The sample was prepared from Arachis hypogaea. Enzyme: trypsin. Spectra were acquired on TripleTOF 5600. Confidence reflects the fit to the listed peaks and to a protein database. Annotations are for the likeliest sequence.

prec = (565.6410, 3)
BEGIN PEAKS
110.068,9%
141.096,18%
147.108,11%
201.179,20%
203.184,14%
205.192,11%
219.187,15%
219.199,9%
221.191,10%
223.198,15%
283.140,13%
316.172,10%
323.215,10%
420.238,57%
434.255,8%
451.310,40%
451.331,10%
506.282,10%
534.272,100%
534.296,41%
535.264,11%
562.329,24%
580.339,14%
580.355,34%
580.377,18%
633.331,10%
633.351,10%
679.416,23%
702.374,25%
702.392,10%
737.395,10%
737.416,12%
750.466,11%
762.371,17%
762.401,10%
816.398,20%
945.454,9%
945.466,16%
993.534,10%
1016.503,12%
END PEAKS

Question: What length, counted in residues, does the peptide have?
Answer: Residues: 10.

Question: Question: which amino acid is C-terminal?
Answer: It is lysine (K).

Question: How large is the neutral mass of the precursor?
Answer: M = (m/z − 1.00728) × 3 = 1693.901 Da.

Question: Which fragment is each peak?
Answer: 451.310 y1, 580.355 y2, 679.416 y3, 750.466 y4, 993.534 y6, 420.238 b1, 534.272 b2, 702.374 b4, 816.398 b5, 945.454 b6, 1016.503 b7, 506.282 a2, 283.140 internal-NPA

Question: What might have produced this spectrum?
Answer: (itraq8)-DNPANEAVEK(itraq8)
Conf.: very high, 99%

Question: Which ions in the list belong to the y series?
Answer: y1, y2, y3, y4 and y6.

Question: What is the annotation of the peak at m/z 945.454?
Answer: m/z 945.454 is assigned as b6, that is, the first 6 residues (DNPANE), charge 1+.